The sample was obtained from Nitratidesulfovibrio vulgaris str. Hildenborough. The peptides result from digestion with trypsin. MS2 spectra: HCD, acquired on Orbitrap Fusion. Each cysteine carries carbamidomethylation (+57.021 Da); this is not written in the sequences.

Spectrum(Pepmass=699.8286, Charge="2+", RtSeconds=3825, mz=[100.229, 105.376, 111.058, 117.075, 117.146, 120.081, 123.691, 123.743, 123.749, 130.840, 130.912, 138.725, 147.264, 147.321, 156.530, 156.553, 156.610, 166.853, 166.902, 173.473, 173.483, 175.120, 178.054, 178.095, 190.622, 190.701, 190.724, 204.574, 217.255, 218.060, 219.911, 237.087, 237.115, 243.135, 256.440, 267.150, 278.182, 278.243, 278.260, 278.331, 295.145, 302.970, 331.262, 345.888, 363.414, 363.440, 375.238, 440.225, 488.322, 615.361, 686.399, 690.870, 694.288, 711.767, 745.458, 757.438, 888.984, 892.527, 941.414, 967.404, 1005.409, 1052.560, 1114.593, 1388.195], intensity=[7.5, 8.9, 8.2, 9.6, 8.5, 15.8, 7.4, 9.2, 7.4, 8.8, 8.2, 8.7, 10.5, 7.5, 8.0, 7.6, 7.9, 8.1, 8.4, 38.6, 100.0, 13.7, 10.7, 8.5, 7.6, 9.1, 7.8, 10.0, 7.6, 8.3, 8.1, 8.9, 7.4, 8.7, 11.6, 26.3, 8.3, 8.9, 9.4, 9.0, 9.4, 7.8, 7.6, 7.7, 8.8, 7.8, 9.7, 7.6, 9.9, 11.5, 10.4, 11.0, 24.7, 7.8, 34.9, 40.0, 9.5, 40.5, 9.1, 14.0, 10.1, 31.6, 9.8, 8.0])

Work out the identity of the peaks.
175.120 -> y1 | 375.238 -> y3 | 488.322 -> y4 | 745.458 -> y7 | 892.527 -> y8 | 1052.560 -> y9 | 218.060 -> b2 | 120.081 -> immonium F

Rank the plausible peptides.
GCECFGTVILSR - 99%